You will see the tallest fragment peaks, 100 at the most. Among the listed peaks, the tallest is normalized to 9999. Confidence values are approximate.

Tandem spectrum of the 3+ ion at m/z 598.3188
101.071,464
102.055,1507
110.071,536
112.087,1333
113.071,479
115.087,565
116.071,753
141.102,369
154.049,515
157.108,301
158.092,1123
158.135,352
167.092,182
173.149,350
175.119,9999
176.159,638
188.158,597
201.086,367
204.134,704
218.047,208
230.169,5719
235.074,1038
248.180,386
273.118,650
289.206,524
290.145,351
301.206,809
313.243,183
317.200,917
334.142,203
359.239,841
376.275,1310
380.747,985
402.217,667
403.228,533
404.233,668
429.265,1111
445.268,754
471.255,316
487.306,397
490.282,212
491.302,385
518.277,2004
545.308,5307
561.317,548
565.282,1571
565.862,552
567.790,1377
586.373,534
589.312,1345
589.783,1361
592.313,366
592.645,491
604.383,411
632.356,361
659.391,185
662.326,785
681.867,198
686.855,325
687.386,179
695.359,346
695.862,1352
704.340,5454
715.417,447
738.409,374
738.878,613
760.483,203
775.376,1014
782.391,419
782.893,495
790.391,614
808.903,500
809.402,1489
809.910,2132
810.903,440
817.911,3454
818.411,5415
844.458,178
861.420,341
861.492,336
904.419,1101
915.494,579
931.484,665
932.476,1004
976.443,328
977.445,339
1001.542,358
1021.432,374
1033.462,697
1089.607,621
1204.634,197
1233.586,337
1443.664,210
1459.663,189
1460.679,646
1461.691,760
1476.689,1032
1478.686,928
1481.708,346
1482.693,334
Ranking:
- (+229.16)-SSNADAEEK(+229.16)LDR: 0.99
Molecular formula: C68[13C]8H127N19[15N]2O28 | Monoisotopic mass: 1791.9369 Da | Error: -1.3 ppm | Share of listed intensity explained: 53% | Cleavages seen: 11 of 11 | Precursor neutral mass: 1791.935 Da | Residues the ladder does not order: none
Peak assignments:
imm E: 102.055
imm R-NH3: 112.087
y1-H2O: 157.108
y1-NH3: 158.092
y1: 175.119
AE internal: 201.086
intact tag: 230.169
y2-NH3: 273.118
a1: 289.206
y2: 290.145
b1: 317.200
y4++: 380.747
y3: 403.228
b2: 404.233
y5++: 445.268
EK(+229.16) internal: 487.306
a3: 490.282
b3: 518.277
y7++: 545.308
a4: 561.317
K(+229.16)LD internal: 586.373
b4: 589.312
precursor-H2O+++: 592.313
precursor-NH3+++: 592.645
b9-H2O++: 686.855
AEEK(+229.16) internal: 687.386
y10++: 695.359
b9++: 695.862
b5: 704.340
EK(+229.16)LD internal: 715.417
y11++: 738.878
y4: 760.483
b6: 775.376
b7: 904.419
y6-NH3: 1001.542
b8: 1033.462
y7: 1089.607
y8: 1204.634

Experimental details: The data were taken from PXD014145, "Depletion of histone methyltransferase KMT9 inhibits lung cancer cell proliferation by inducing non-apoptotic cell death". The sample was sourced from Homo sapiens. Experimental condition: strain: A549; material: cells; time: 3 days after transfection; medium: DMEM with 10% fetal calf serum; mixed conditions: siControl and siKMT9alpha knock-down, 4 replicates each. Digest: trypsin. Acquisition: HCD on Q Exactive.